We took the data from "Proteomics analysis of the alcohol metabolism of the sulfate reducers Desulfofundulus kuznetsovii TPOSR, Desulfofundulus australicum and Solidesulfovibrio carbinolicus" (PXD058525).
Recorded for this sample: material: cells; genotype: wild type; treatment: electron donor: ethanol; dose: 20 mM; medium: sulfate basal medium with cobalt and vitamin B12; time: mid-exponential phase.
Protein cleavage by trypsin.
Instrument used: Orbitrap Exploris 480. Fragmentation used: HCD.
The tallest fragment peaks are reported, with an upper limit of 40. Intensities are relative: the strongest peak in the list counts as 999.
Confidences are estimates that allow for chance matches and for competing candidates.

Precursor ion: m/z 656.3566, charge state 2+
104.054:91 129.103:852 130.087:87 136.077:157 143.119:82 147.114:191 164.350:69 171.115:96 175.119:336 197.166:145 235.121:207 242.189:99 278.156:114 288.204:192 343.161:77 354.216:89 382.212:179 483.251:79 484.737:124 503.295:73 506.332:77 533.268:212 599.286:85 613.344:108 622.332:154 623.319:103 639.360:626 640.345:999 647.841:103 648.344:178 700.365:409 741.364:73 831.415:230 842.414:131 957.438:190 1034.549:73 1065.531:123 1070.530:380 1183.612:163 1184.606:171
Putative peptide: KLLDTAAASYMK
ID confidence: 99%
Other candidates: none
Elemental formula: C58H98N14O18S; Error: +6.3 ppm; Intensity explained: 37%; Cleavages seen: 8 of 11; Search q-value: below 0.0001; Source protein: Chemotaxis protein (C3Y92_15875, A0A4P6HT67); Observed mass: 1310.699 Da; Order taken from the database: A8-Y10
Peaks accounted for: 129.103 -> y1-H2O; 1070.530 -> y10; 147.114 -> y1; 957.438 -> y9; 1184.606 -> y11+i; 1183.612 -> y11; 136.077 -> Imm-Y; 842.414 -> y8; 278.156 -> y2; 647.841 -> precursor-NH3(2+); 242.189 -> b2; 104.054 -> Imm-M; 130.087 -> y1-NH3; 599.286 -> y5; 1034.549 -> b10; 741.364 -> y7